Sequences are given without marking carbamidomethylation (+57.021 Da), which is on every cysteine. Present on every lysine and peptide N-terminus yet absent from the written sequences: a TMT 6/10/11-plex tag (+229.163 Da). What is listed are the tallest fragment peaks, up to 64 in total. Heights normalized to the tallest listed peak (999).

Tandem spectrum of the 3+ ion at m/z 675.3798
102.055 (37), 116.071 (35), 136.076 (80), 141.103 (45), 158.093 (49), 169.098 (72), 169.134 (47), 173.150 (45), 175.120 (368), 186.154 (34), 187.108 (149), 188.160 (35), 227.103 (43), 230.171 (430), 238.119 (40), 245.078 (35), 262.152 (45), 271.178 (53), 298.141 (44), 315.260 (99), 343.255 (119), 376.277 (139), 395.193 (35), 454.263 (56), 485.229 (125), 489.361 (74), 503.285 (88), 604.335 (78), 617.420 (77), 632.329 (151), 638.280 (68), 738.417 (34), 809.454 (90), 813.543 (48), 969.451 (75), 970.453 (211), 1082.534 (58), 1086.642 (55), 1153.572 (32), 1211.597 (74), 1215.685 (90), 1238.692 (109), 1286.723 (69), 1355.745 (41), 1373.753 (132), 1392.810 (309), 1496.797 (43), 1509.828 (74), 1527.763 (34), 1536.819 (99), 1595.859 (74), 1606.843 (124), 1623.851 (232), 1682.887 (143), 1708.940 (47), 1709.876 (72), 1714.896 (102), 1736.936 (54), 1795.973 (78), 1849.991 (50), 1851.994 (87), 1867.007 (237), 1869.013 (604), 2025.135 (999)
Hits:
1) LCEPKEASYSLIR | 0.99
Molecular formula: C84[13C]8H152N20[15N]2O26S
Precursor error: -0.1 ppm
Bonds covered: 11 of 12
Source protein: Heterochromatin protein 1-binding protein 3 (HP1BP3, Q5SSJ5)
Protein positions: 270-282
Protein's organism: Homo sapiens
Residues whose order the peaks leave open: P4-K5
Fragment assignments:
immonium E	102.055
immonium Y	136.076
y1-NH3	158.093
y1	175.120
cleaved tag	230.171
y2-NH3	271.178
a1	315.260
b1	343.255
b2	503.285
a3	604.335
b3	632.329
y6	738.417
y7	809.454
b5	1086.642
b6	1215.685
b7	1286.723
b8-H2O	1355.745
b8	1373.753
y10	1392.810
b9	1536.819
a10	1595.859
b10	1623.851
a11	1708.940
b11	1736.936

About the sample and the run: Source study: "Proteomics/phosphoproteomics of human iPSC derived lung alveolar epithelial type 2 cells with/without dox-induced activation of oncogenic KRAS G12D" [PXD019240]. The analysed material came from Homo sapiens. The protein sample was treated with trypsin for digestion. Acquired on Q Exactive HF-X. Charge deconvolution was applied to those fragments whose charge was readable.